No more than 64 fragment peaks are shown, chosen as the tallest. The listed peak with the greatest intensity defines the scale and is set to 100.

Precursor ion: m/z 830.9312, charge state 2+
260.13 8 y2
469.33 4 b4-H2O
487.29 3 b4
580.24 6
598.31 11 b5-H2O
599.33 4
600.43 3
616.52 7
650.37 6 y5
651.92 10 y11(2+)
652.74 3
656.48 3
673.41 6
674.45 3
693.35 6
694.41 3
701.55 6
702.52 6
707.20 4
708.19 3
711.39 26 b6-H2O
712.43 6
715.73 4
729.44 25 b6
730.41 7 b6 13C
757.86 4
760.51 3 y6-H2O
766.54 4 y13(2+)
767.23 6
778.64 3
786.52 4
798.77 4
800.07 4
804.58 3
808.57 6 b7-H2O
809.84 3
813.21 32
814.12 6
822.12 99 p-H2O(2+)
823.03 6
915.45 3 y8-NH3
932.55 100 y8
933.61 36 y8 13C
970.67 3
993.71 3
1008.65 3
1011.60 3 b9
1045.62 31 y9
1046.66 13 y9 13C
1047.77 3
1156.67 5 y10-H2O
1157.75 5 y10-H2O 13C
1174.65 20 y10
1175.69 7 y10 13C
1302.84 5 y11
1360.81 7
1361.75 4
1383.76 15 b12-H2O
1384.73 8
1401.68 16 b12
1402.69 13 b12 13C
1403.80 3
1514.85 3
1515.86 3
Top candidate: ETQKELPGQFQDLK
Match probability: 99%
Could also be: nothing close
Theoretical neutral mass: 1659.8468 Da
Precursor mass error: +0.6 ppm
Protein: Septation ring formation regulator EzrA (ezrA, A6QHQ1)
Residues: 223-236
Species: Staphylococcus aureus
Measured neutral mass: 1659.848 Da
Order not shown by the fragments: T2-Q3, P7-Q9, F10-D12, L13-K14

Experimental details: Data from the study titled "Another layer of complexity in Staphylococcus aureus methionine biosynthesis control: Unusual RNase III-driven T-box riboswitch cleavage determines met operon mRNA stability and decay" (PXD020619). In terms of species, the sample is from Staphylococcus aureus subsp. aureus str. Newman. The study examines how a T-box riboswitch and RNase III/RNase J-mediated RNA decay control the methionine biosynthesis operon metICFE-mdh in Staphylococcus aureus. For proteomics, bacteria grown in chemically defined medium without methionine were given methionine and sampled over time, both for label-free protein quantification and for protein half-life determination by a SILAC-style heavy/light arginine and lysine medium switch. Recorded for this sample: strain: Newman; material: cells; medium: chemically defined medium without methionine; treatment: methionine addition after methionine deprivation; dose: 10 mM methionine; time: 60 min after methionine addition; method: Orbitrap Elite, label-free. Peptides were produced with trypsin as the protease. Fragmentation: CID. Expect fragment mass errors of up to 0.5 m/z.